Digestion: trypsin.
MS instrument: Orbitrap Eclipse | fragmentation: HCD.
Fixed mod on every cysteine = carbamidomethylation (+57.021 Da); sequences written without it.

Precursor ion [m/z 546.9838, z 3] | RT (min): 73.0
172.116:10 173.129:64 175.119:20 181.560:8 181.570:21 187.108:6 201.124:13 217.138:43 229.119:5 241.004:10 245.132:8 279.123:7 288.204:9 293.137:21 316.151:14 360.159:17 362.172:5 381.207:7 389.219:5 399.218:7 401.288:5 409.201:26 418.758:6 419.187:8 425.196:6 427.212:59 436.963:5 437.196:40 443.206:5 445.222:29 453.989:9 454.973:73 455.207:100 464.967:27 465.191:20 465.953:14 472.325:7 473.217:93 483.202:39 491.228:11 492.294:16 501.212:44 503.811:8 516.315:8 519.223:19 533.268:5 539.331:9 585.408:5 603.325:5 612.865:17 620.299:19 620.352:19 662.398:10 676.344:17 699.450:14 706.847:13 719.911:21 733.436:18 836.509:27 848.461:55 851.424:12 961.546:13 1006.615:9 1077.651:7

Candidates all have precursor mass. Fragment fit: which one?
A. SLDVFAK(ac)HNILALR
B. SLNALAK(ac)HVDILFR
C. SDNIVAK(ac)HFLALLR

A fits best. The counts of b and y ions that match are 16 for A, 3 for B and 5 for C.

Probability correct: 99%
Peaks accounted for:
- y1, 175.119
- y2, 288.204
- y4, 472.325
- y5, 585.408
- y6, 699.450
- y7, 836.509
- y7(2+), 418.758
- y8, 1006.615
- y8(2+), 503.811
- y9, 1077.651
- y9(2+), 539.331
- y10(2+), 612.865
- y11(2+), 662.398
- y12(2+), 719.911
- b2, 201.124
- b3, 316.151
- a2, 173.129
- int. DVF, 362.172
- int. FAK(ac), 389.219